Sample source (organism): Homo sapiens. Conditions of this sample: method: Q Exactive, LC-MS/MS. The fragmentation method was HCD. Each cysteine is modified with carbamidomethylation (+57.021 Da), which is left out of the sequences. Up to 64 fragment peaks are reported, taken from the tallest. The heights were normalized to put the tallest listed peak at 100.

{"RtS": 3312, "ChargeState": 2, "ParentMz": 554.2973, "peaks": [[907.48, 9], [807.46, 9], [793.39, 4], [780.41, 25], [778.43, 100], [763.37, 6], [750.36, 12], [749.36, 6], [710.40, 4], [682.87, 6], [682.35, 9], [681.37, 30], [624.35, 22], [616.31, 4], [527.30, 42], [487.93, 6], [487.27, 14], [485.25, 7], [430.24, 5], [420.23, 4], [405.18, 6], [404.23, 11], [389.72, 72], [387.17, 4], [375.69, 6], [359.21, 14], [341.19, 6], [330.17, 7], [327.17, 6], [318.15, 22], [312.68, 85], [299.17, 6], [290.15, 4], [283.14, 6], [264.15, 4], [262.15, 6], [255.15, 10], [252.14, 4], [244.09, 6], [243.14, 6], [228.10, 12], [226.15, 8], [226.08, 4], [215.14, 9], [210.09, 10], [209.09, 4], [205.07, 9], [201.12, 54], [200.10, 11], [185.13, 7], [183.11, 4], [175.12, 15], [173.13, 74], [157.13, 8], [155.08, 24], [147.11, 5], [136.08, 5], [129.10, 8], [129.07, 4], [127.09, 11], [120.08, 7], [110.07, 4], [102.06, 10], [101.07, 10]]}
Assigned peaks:
imm. E: 102.06
int(PG-CO): 127.09
int(PG): 155.08
a2: 173.13
y1: 175.12
b2-H2O: 183.11
b2: 201.12
int(LE-CO): 215.14
int(LE): 243.14
int(PGP): 252.14
y5-H2O(2+): 255.15
y2: 262.15
y5(2+): 264.15
y6(2+): 312.68
b3: 330.17
y7(2+): 341.19
y3: 359.21
y8(2+): 389.72
int(PGPPA): 420.23
y4: 430.24
y5: 527.30
y6: 624.35
y7: 681.37
y8: 778.43
y9: 907.48
Candidates, best first:
#1 SLEPGPPAPSR: 0.99
Chemical formula: C48H78N14O16 | Calculated mass: 1106.5720 Da | Backbone bonds with an ion: 9 of 10 | Precursor neutral mass: 1106.580 Da | Residues the ladder does not order: S1-L2